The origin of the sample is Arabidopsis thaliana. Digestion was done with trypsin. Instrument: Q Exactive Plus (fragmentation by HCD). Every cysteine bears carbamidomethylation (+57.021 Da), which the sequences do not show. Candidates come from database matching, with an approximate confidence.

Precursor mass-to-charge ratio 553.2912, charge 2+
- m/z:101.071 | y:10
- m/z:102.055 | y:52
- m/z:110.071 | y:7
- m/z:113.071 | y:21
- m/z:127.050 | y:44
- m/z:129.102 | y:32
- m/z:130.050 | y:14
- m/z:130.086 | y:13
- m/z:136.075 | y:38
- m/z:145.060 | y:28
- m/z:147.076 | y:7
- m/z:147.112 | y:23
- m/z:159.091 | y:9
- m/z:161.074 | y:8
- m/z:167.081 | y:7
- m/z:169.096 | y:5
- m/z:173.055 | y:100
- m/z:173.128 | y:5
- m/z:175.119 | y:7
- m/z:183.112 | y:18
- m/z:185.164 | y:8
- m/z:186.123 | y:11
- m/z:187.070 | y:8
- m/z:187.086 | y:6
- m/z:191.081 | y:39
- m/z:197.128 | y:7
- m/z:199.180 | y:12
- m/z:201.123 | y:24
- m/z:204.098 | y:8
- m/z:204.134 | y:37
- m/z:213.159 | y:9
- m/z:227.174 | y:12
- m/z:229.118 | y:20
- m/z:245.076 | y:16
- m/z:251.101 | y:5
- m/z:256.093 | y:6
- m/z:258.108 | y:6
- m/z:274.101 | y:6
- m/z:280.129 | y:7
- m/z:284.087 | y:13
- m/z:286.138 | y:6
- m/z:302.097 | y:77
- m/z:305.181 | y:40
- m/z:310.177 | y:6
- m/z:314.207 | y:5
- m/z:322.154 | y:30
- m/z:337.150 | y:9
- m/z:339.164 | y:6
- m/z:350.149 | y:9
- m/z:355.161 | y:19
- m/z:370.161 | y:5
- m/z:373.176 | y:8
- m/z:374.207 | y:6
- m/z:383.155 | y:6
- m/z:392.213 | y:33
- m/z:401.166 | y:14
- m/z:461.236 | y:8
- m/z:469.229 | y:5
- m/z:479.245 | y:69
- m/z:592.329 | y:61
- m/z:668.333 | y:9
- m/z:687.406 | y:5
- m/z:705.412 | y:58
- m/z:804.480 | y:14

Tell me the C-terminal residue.
K = lysine.

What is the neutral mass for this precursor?
The value is 1104.568 Da, the product of (m/z − 1.00728) and 2.

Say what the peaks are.
147.112 -> y1, 204.134 -> y2, 305.181 -> y3, 392.213 -> y4, 479.245 -> y5, 592.329 -> y6, 705.412 -> y7, 804.480 -> y8, 173.055 -> b2, 302.097 -> b3, 401.166 -> b4, 129.102 -> y1-H2O, 130.086 -> y1-NH3, 186.123 -> y2-H2O, 461.236 -> y5-H2O, 687.406 -> y7-H2O, 284.087 -> b3-H2O, 383.155 -> b4-H2O, 145.060 -> a2, 274.101 -> a3, 173.128 -> internal LS-CO, 183.112 -> internal LS-H2O, 185.164 -> internal VL-CO, 199.180 -> internal LL-CO, 201.123 -> internal LS, 213.159 -> internal VL, 227.174 -> internal LL, 229.118 -> internal EV, 245.076 -> internal DE, 314.207 -> internal LLS, 102.055 -> Imm-E

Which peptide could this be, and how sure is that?
- GDEVLLSSTGK	99%

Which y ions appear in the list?
y1, y2, y3, y4, y5, y6, y7 and y8.

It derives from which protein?
Cytochrome b5 isoform E (CYTB5-E, Q42342), residues 43 to 53.